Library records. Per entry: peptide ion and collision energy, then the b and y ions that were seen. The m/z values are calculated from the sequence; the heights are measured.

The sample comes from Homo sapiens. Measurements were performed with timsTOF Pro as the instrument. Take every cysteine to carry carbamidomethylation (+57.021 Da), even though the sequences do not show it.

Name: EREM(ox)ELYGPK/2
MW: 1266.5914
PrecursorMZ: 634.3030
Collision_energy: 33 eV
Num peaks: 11
244.166 459 y2+
301.187 999 y3+
415.194 896 b3+
464.250 379 y4+
577.334 253 y5+
691.272 643 b5+
706.377 333 y6+
804.356 402 b6+
853.412 241 y7+
982.455 586 y8+
1024.440 539 b8+

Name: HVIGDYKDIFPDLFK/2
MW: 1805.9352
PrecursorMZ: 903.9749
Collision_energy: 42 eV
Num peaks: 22
237.135 316 b2+
294.181 999 y2+
350.219 521 b3+
407.265 309 y3+
522.267 419 b5+
522.292 184 y4+
619.345 713 y5+
685.330 206 b6+
766.413 198 y6+
813.425 125 b7+
879.497 176 y7+
928.452 213 b8+
994.524 543 y8+
1041.536 198 b9+
1122.619 191 y9+
1188.605 316 b10+
1285.658 169 b11+
1285.683 73 y10+
1400.684 176 b12+
1400.710 316 y11+
1513.769 323 b13+
1570.815 287 y13+

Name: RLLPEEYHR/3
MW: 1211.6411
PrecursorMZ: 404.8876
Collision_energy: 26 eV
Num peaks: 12
238.124 754 y3++
270.192 411 b2+
305.190 417 b5++
312.178 662 y2+
383.277 999 b3+
415.693 545 y6++
475.241 834 y3+
604.284 877 y4+
609.372 178 b5+
733.326 490 y5+
738.414 306 b6+
830.379 319 y6+

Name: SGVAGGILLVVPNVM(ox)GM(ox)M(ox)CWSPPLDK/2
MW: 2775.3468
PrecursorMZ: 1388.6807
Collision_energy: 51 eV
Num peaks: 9
429.209 516 b6+
542.293 736 b7+
569.329 571 y5+
655.377 999 b8+
656.361 110 y6+
768.461 549 b9+
867.530 856 b10+
966.598 121 b11+
1149.507 834 y9+

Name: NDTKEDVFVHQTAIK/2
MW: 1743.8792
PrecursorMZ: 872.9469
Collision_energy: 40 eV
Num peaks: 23
230.077 403 b2+
260.197 243 y2+
331.125 856 b3+
331.234 552 y3+
432.282 475 y4+
459.220 215 b4+
560.340 657 y5+
588.262 718 b5+
697.399 999 y6+
703.289 563 b6+
796.468 497 y7+
802.358 436 b7+
943.536 530 y8+
949.426 309 b8+
1042.604 475 y9+
1048.495 558 b9+
1157.631 265 y10+
1185.553 132 b10+
1286.674 530 y11+
1313.612 204 b11+
1414.660 304 b12+
1414.769 127 y12+
1485.697 61 b13+

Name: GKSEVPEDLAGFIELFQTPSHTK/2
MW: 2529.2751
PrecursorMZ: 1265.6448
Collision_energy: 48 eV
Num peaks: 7
501.267 999 b5+
569.304 263 y5+
670.352 263 y6+
798.410 379 y7+
955.473 126 b9+
1026.510 631 b10+
1230.600 873 b12+